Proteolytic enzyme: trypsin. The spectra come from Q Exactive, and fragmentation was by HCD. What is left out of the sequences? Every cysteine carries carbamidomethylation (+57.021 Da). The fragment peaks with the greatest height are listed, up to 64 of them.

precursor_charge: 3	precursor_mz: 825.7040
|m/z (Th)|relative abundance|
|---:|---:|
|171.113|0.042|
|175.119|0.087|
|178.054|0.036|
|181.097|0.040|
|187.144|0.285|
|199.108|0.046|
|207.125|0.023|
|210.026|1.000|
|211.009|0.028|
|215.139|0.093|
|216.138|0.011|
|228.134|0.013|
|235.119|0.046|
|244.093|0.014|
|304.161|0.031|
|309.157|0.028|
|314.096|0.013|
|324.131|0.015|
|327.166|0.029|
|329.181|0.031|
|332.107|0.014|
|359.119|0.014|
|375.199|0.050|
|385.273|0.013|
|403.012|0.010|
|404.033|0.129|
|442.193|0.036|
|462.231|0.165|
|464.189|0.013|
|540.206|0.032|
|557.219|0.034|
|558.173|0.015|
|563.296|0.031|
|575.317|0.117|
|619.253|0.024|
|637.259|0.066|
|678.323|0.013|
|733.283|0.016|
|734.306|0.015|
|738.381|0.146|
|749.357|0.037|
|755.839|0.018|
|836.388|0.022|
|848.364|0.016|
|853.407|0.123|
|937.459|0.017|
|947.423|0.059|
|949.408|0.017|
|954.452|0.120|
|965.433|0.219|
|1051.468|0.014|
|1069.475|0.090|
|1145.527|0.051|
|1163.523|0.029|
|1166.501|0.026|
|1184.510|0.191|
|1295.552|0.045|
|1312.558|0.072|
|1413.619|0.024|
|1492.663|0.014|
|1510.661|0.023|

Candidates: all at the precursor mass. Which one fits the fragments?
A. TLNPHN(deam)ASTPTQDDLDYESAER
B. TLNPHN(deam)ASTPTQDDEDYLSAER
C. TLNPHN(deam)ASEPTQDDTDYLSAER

C: TLNPHN(deam)ASEPTQDDTDYLSAER. Matched b and y ion counts: 10 for A, 13 for B and 22 for C.

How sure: 98%
Fragment ions: 171.113 int(PT-CO), 175.119 y1, 181.097 int(PT-H2O), 187.144 a2, 199.108 int(PT), 207.125 int(PH-CO), 215.139 b2, 228.134 int(LN), 235.119 int(PH), 244.093 int(QD), 304.161 y2, 309.157 int(PTQ-H2O), 314.096 int(DDT-H2O), 324.131 int(HN(deam)A), 327.166 int(PTQ), 329.181 b3, 332.107 int(DDT), 359.119 int(QDD), 375.199 y3, 442.193 int(PTQD), 462.231 y4, 464.189 int(NPHN(deam)), 557.219 int(PTQDD), 563.296 b5, 575.317 y5, 637.259 int(PHN(deam)ASE), 678.323 b6, 738.381 y6, 749.357 b7, 755.839 y13^2, 836.388 b8, 853.407 y7, 947.423 b9-H2O, 954.452 y8, 965.433 b9, 1051.468 y9-H2O, 1069.475 y9, 1145.527 b11-H2O, 1163.523 b11, 1166.501 y10-H2O, 1184.510 y10, 1295.552 y11-NH3, 1312.558 y11, 1413.619 y12, 1492.663 y13-H2O, 1510.661 y13